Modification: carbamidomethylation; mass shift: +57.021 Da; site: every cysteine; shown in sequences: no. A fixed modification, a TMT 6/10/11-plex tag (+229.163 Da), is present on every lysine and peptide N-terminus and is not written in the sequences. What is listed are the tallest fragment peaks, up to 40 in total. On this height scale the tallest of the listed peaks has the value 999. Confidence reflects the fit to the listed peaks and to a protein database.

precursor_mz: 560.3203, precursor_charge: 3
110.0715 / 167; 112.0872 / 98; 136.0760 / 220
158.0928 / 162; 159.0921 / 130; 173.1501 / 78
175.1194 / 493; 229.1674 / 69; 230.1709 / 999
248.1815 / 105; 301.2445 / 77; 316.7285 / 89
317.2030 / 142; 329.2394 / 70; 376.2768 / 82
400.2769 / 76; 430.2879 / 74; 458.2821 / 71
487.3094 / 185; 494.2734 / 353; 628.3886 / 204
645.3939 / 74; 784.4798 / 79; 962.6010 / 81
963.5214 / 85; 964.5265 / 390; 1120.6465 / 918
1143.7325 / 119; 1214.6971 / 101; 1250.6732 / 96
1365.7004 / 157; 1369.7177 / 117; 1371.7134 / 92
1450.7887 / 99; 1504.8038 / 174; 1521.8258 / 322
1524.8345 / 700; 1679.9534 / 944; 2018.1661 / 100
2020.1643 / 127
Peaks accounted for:
* 175.1194 = y1
* 317.2030 = b1
* 430.2879 = b2
* 487.3094 = b3
* 1143.7325 = b6
* 158.0928 = y1-NH3
* 112.0872 = immonium R-NH3
* 159.0921 = immonium W
* 230.1709 = tag ion
Peptide: SLGWLKSNCR
Reliability: 0.90
Mods: only the fixed ones; Elemental formula: C68[13C]8H125N19[15N]2O19S; Monoisotopic mass: 1677.9390 Da; Precursor mass error: +0.0 ppm; Share of listed intensity explained: 28%; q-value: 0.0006; Observed mass: 1677.939 Da; Stretches of unproven order: W4-K6, S7-C9

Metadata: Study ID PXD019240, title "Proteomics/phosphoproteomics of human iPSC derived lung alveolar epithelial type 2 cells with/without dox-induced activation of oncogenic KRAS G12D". Taxonomy: Homo sapiens. The sample: strain: iPSC line with NKX2-1 GFP and SFTPC tdTomato reporters; material: iPSC-derived alveolar epithelial type 2 cells; genotype: doxycycline-inducible KRAS G12D in AAVS1; extract: whole proteome; tmt mix: doxycycline vs vehicle. Proteins were proteolysed with trypsin. The instrument in this experiment was Q Exactive HF-X. These are deconvoluted peaks, so an ion of higher charge, the precursor included, can appear at its 1+ m/z.